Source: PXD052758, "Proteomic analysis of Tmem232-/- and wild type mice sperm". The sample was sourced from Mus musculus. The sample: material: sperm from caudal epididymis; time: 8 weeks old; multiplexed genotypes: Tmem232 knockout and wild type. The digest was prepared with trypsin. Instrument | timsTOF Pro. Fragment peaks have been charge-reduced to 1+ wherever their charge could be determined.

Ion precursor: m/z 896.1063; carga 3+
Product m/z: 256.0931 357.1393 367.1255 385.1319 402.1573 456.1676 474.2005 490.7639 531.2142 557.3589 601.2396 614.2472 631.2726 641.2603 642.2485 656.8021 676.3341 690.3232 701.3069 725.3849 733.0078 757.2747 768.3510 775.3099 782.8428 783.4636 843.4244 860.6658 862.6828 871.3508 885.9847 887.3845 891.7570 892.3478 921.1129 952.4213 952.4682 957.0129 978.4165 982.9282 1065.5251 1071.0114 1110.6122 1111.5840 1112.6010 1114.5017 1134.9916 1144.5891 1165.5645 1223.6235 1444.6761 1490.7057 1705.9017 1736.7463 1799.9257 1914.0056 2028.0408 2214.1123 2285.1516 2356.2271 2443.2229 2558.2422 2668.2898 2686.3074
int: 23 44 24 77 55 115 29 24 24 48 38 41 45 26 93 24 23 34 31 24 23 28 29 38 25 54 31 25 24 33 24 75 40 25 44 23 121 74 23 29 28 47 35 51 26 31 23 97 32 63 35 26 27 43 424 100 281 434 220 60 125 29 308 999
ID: QDSAAWDLPQQAHQPTEPEPVTIK
ID confidence: fairly high, 90%
Molecular formula: C118H180N32O40; Theoretical neutral mass: 2685.3035 Da; Mass error: -2.4 ppm; Bond coverage: 11 of 23; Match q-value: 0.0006; Taxon: Mus musculus; Measured neutral mass: 2685.297 Da
Marked peaks: 385.1319 is b4-17, 402.1573 is b4, 456.1676 is b5-17, 557.3589 is y5, 641.2603 is b6-18, 642.2485 is b6-17, 757.2747 is b7-17, 783.4636 is y7, 843.4244 is y15-17^2, 887.3845 is b8, 952.4213 is b17^2, 957.0129 is y17^2, 1110.6122 is y10, 1799.9257 is y16, 2028.0408 is y18, 2214.1123 is y19, 2285.1516 is y20, 2356.2271 is y21, 2443.2229 is y22, 2558.2422 is y23, 2686.3074 is precursor